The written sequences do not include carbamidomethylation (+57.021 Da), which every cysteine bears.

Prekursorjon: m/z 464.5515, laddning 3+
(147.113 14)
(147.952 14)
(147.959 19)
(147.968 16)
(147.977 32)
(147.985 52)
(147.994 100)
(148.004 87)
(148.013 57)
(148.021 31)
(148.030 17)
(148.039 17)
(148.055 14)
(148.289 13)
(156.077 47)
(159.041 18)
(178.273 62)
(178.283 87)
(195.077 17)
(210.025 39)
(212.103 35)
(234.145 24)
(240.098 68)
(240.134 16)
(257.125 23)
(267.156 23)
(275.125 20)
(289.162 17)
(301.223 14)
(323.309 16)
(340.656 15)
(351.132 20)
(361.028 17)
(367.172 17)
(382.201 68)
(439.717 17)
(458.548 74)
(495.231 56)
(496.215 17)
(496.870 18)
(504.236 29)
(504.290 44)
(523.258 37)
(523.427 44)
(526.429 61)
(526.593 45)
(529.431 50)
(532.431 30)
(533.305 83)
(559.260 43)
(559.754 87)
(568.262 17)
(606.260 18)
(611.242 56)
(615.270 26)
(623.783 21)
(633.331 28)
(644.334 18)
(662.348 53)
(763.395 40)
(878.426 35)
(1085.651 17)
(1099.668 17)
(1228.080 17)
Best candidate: QQQEDTETREK [secure, 99%]
Mods: none; Molecular formula: C54H90N18O25; Theoretical neutral mass: 1390.6325 Da; Precursor mass error: +0.2 ppm; Matched intensity: 38%; Cleavages seen: 7 of 10; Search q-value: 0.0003; Taxon: Homo sapiens; Measured neutral mass: 1390.633 Da; Order taken from the database: T8-E10
Peak annotations: y1 = 147.11, b2-NH3 = 240.10, b2 = 257.13, y4(2+) = 267.16, b3-H2O = 367.17, y6(2+) = 382.20, y7(2+) = 439.72, parent-H2O(3+) = 458.55, y8-H2O(2+) = 495.23, b4-H2O = 496.22, y8(2+) = 504.24, y4 = 533.31, y9-H2O(2+) = 559.26, y9-NH3(2+) = 559.75, y9(2+) = 568.26, b5-H2O = 611.24, y10-NH3(2+) = 623.78, y5-H2O = 644.33, y5 = 662.35, y6 = 763.40, y7 = 878.43

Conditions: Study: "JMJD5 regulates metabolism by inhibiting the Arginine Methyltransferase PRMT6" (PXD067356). Organisms in this study: Homo sapiens and Mus musculus. Enzyme used for proteolysis: trypsin. Peptides were fragmented with HCD and the spectra were recorded on Orbitrap Fusion Lumos.